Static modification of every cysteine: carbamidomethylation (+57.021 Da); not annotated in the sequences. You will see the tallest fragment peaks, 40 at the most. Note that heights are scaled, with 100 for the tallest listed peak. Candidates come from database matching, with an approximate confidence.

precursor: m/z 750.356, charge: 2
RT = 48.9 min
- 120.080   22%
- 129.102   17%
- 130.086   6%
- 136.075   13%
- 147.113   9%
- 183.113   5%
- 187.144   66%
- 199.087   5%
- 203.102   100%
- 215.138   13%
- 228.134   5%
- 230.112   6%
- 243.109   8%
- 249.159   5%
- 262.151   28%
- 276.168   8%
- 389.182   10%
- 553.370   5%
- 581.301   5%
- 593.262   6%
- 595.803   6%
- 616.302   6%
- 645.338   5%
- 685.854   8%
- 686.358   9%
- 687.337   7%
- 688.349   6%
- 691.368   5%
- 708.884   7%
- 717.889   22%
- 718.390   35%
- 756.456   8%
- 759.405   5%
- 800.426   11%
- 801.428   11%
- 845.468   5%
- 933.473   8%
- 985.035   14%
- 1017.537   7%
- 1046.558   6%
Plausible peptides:
  IYAEDPYQGFIPS (0.50)
  something unlisted (0.50)
Neutral mass: 1498.697 Da
Marked peaks:
mz,ion
203.10,y2
120.08,immonium F
136.08,immonium Y
389.18,PYQ internal
249.16,a2

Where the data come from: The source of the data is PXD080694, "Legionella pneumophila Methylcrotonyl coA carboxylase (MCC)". The study's record names Legionella pneumophila subsp. pneumophila and Legionella pneumophila subsp. pneumophila str. Philadelphia 1. The sample: strain: Philadelphia 1 (ATCC 33152); extract: StrepXT affinity purification, SDS-PAGE gel band. The sample was digested using trypsin. Instrument of acquisition: Orbitrap Exploris 240.